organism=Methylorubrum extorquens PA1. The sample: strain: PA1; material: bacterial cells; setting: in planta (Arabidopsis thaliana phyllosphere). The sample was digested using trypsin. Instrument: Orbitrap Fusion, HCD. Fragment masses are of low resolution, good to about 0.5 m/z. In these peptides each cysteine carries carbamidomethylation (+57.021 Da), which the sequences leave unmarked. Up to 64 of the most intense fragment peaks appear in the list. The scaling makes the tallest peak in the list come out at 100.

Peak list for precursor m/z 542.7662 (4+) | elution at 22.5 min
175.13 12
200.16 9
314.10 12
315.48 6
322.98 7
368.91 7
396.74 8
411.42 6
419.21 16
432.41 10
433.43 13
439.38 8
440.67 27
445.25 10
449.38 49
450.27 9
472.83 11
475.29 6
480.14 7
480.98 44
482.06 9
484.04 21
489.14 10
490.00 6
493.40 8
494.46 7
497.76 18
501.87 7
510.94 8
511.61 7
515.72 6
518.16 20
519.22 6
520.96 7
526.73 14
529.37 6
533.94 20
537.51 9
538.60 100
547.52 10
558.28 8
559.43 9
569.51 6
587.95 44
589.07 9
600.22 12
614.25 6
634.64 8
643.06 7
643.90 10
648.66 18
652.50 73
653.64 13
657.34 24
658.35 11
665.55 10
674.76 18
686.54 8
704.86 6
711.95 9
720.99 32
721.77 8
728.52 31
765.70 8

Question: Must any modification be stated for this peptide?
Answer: Negative.

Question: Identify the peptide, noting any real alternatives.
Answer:
- ERNEAQHETELSALRNDR (confidence 99%)

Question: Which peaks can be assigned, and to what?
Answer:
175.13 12 [y(1)]
200.16 9 [?]
314.10 12 [?]
315.48 6 [?]
322.98 7 [?]
368.91 7 [?]
396.74 8 [?]
411.42 6 [?]
419.21 16 [?]
432.41 10 [?]
433.43 13 [b(7)^2]
439.38 8 [?]
440.67 27 [?]
445.25 10 [?]
449.38 49 [?]
450.27 9 [?]
472.83 11 [y(8)^2]
475.29 6 [?]
480.14 7 [?]
480.98 44 [y(12)^3]
482.06 9 [?]
484.04 21 [?]
489.14 10 [?]
490.00 6 [?]
493.40 8 [?]
494.46 7 [?]
497.76 18 [b(8)^2]
501.87 7 [?]
510.94 8 [?]
511.61 7 [?]
515.72 6 [?]
518.16 20 [?]
519.22 6 [?]
520.96 7 [?]
526.73 14 [?]
529.37 6 [b(4)]
533.94 20 [?]
537.51 9 [y(9)^2]
538.60 100 [parent-H2O^4]
547.52 10 [?]
558.28 8 [?]
559.43 9 [?]
569.51 6 [?]
587.95 44 [y(10)^2]
589.07 9 [?]
600.22 12 [b(5)]
614.25 6 [?]
634.64 8 [?]
643.06 7 [?]
643.90 10 [?]
648.66 18 [?]
652.50 73 [y(11)^2]
653.64 13 [?]
657.34 24 [?]
658.35 11 [?]
665.55 10 [?]
674.76 18 [?]
686.54 8 [?]
704.86 6 [?]
711.95 9 [?]
720.99 32 [y(12)^2]
721.77 8 [?]
728.52 31 [b(6)]
765.70 8 [?]

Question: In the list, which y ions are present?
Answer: y1, y8, y9, y10, y11 and y12.

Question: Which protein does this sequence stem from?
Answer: Chromosome partitioning protein ParA (KEC54_03885, A0AAX3WK28), residues 290 to 307 (other genes whose proteins hold it: 2).

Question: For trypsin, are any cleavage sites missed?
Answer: Missed after R2 and R15; count 2.